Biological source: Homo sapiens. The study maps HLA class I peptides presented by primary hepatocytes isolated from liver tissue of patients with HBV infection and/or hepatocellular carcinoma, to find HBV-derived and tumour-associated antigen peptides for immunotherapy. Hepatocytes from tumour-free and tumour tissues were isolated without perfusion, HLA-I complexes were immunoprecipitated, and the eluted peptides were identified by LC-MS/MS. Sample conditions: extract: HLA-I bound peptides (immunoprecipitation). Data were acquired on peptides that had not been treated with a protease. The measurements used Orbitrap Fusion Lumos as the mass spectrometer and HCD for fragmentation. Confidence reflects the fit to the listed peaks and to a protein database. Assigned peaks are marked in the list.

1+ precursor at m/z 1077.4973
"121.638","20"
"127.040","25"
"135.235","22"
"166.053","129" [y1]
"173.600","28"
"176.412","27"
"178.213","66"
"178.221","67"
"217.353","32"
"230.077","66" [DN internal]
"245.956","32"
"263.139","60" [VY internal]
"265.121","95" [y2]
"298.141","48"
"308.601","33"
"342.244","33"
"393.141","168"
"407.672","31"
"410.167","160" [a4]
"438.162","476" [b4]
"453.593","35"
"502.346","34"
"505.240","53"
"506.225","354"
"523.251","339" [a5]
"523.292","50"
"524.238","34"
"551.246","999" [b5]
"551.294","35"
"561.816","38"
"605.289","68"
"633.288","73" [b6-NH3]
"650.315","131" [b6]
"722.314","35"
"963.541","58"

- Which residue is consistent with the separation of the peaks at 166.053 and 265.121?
  Gap of 99.068 observed, consistent with residue mass 99.068 for valine (V).

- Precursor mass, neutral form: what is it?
  First m/z − 1.00728, then × 1: 1076.490 Da.

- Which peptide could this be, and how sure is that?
  (pyro)-QPDNIVYVM(ox)
Confidence: 99%
Runners-up: -